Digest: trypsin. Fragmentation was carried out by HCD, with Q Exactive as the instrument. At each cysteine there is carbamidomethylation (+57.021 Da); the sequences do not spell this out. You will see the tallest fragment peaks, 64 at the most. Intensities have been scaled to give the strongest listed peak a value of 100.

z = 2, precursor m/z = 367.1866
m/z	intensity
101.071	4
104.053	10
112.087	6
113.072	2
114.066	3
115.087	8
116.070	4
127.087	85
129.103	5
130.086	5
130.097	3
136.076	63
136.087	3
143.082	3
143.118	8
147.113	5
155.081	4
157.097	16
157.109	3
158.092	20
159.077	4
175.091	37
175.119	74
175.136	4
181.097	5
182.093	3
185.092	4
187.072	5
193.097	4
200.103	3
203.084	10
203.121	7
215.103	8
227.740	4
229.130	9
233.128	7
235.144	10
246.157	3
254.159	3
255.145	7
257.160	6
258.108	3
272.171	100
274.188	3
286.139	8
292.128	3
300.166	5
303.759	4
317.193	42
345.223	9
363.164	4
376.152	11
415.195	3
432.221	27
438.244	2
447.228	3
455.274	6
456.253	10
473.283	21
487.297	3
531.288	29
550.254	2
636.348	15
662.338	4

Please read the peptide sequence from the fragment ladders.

The precursor at m/z 367.1866, charge 2+, has a neutral mass of 732.359 Da.

y series from the C-terminal end, starting value H2O + H+ (19.018):
y1 175.119: +156.101 = R
y2 246.157: +71.038 = A
y3 317.193: +71.036 = A
y4 432.221: +115.028 = D
y5 531.288: +99.067 = V
y6 662.338: +131.050 = M
MH+ - last y ion: 71.03 = A

The match is AMVDAAR (calculated mass 732.359 Da).

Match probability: 0.99
Fragment matches: 175.119 y1; 246.157 y2; 317.193 y3; 432.221 y4; 531.288 y5; 662.338 y6; 203.084 b2; 157.109 y1-18; 158.092 y1-17; 229.130 y2-17; 300.166 y3-17; 415.195 y4-17; 175.091 a2; 258.108 int(DAA); 286.139 int(VDA); 104.053 imm(M); 112.087 imm(R-17)